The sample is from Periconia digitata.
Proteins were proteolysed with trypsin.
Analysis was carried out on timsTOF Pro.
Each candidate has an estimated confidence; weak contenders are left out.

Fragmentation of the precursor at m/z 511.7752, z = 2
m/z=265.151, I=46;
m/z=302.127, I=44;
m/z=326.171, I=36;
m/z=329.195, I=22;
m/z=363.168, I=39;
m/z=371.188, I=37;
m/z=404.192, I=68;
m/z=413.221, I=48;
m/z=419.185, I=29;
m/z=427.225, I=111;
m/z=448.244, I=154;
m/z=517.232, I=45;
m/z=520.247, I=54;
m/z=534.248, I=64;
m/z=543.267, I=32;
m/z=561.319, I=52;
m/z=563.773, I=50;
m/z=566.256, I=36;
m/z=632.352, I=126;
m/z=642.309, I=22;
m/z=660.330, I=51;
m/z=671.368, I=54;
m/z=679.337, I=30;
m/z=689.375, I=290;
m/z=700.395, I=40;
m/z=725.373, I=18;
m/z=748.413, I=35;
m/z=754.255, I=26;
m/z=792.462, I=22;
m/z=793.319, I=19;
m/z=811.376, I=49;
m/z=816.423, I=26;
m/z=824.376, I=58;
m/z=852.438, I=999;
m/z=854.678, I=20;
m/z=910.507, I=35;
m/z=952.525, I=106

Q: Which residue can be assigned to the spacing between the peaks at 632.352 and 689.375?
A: The residue mass of glycine (G) is 57.021, which matches the gap of 57.023.

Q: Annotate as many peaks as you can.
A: 371.188 is internal GAIE, 561.319 is y(5), 632.352 is y(6), 671.368 is y(7)-H2O, 689.375 is y(7), 852.438 is y(8)

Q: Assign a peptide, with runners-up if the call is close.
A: AVYGAIETAK
ID confidence: confident, 99%

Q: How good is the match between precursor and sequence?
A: The m/z calculates to 511.7795, so the error is -8.4 ppm.

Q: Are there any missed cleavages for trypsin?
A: There are none.